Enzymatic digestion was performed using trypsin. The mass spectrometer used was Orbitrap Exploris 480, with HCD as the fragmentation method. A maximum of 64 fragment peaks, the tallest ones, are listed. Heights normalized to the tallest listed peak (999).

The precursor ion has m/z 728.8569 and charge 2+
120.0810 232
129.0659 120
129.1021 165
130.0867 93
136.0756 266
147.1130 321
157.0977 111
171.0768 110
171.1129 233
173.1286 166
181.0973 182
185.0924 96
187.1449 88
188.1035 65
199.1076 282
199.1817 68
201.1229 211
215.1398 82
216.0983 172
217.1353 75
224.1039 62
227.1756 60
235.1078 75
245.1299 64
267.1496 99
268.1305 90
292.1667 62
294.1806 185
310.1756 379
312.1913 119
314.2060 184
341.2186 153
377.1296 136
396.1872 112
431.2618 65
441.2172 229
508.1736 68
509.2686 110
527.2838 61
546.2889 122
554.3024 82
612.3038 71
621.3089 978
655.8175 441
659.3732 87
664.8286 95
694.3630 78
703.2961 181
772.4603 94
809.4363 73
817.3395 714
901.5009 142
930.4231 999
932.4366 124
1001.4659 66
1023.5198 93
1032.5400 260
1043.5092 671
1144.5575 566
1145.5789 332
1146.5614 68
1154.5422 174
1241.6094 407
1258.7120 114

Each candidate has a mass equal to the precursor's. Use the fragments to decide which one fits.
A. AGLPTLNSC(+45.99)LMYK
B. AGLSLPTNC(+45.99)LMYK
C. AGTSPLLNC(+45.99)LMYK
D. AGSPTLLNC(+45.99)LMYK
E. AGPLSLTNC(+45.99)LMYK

D, which is AGSPTLLNC(+45.99)LMYK. Matched b and y ions stand at 7 for A, 8 for B, 11 for C, 15 for D and 8 for E.

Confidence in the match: 0.99
Peak assignments: [(129.0659, "b2"), (129.1021, "y1-H2O"), (130.0867, "y1-NH3"), (136.0756, "immonium Y"), (147.1130, "y1"), (157.0977, "internal SP-CO"), (171.1129, "internal PT-CO"), (181.0973, "internal PT-H2O"), (185.0924, "internal SP"), (187.1449, "internal TL-CO"), (188.1035, "a3"), (199.1076, "internal PT"), (199.1817, "internal LL-CO"), (215.1398, "internal TL"), (216.0983, "b3"), (217.1353, "internal LM-CO"), (227.1756, "internal LL"), (245.1299, "internal LM"), (292.1667, "y2-H2O"), (294.1806, "internal PTL-H2O"), (310.1756, "y2"), (312.1913, "internal PTL"), (341.2186, "internal LLN"), (377.1296, "internal LNC(+45.99)"), (396.1872, "b5-H2O"), (441.2172, "y3"), (508.1736, "internal NC(+45.99)LM"), (509.2686, "b6-H2O"), (527.2838, "b6"), (554.3024, "y4"), (612.3038, "y10-H2O++"), (621.3089, "y10++"), (655.8175, "y11-H2O++"), (664.8286, "y11++"), (703.2961, "y5"), (817.3395, "y6"), (930.4231, "y7"), (1043.5092, "y8"), (1144.5575, "y9"), (1241.6094, "y10")]